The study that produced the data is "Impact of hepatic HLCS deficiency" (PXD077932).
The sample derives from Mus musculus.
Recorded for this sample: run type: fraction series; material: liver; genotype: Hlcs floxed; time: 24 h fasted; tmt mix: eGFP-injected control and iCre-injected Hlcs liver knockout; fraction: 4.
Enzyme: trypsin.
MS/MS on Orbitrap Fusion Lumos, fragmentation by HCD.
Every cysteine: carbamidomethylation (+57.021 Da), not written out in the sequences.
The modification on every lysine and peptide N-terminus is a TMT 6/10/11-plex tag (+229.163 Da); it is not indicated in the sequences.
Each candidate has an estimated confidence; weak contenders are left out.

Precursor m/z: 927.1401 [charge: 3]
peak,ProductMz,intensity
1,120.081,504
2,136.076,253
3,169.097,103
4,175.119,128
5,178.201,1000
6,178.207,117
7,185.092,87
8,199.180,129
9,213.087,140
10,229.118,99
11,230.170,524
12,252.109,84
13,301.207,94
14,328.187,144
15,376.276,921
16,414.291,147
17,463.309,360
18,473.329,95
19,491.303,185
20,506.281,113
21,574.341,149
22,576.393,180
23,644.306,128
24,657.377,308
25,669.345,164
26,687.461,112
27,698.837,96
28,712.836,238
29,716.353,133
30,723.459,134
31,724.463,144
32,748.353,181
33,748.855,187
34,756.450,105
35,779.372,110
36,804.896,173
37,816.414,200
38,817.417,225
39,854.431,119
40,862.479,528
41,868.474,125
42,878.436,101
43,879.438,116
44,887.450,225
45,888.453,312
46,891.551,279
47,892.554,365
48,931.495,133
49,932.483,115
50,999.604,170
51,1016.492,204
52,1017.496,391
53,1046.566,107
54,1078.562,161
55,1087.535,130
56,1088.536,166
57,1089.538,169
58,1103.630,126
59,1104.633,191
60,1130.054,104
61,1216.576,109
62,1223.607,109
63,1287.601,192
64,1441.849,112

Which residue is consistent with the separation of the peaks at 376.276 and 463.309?
Subtraction gives 87.033, which matches the residue mass of serine (S) (87.032).

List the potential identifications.
EFYFAEAQEANFPDPAFISK
Confidence in the match: near certain

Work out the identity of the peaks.
immonium F 120.081, immonium Y 136.076, whole tag 230.170, y1 376.276, y2 463.309, b2 506.281, y3 576.393, b3 669.345, y4 723.459, b4 816.414, b5 887.450, y6 891.551, b6 1016.492, b7 1087.535, b7 iso1 1088.536, b7 iso2 1089.538, y8 1103.630

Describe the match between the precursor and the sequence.
The m/z calculates to 927.1388, so the error is +1.4 ppm.

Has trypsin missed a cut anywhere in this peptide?
Missed sites: 0.

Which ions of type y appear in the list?
y1, y2, y3, y4, y6 and y8.

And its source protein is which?
Heparin cofactor 2 (Serpind1, P49182), residues 221 to 240.